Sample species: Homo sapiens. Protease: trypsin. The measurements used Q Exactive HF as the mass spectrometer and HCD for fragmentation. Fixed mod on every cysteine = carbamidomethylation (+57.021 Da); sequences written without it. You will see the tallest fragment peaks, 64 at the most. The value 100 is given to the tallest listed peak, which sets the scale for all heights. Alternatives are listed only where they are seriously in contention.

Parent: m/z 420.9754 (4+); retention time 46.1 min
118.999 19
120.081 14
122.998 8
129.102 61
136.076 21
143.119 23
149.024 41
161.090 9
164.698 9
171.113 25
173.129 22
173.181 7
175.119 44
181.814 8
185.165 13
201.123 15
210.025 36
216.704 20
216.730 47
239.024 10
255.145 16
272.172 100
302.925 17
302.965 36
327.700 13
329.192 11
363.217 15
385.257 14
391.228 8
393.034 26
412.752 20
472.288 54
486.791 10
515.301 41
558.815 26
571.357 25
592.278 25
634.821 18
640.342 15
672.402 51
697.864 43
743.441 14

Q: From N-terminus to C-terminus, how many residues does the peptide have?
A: Length: 15 residues.

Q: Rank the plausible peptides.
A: ASKDYSGFRGNIIPR
Assignment confidence: confident, 99%

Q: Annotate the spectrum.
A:
ion	m/z
imm(F)	120.08
imm(Y)	136.08
y1	175.12
y2-NH3	255.15
y2	272.17
y3	385.26
y8++	486.79
y9++	515.30
y10++	558.82
b11++	592.28
y12++	697.86

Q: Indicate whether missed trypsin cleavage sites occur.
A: Total missed: 2 (after K3 and R9).

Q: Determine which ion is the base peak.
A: m/z: 272.172 | Ion: y2 | Description: the last 2 residues (PR), charge 1+